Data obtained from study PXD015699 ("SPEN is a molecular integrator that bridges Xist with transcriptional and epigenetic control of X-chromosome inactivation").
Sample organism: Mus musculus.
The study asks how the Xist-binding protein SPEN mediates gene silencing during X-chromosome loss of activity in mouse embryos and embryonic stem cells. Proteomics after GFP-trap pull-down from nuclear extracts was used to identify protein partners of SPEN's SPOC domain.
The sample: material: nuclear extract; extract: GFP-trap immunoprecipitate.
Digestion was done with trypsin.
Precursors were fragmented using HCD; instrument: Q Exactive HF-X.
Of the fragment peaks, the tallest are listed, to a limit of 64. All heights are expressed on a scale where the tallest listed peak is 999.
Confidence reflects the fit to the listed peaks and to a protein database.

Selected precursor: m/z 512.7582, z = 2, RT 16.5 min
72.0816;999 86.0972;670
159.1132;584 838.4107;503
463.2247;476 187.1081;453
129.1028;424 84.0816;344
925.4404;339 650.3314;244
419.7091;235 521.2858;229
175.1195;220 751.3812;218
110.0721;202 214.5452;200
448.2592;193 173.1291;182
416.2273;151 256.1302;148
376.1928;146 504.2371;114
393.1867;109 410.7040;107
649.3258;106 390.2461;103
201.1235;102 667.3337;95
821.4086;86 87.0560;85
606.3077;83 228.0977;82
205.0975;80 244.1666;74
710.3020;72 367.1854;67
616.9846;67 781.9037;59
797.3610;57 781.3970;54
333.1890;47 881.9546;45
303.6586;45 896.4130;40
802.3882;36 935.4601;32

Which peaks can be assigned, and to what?
390.25 y3 +SRK; 521.29 y4 +M; 650.33 y5 +E; 751.38 y6 +T; 376.19 y6++; 838.41 y7 +S; 419.71 y7++; 925.44 y8 +S; 463.22 y8++; 187.11 b2 +VS; 504.24 b5 +STE; 129.10 y1-H2O; 367.19 y6-H2O++; 410.70 y7-H2O++; 256.13 b3-H2O; 159.11 a2; 72.08 imm V; 84.08 imm K-NH3

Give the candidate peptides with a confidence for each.
VSSTEMSRK
Reliability: very strong

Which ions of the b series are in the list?
b2 and b5.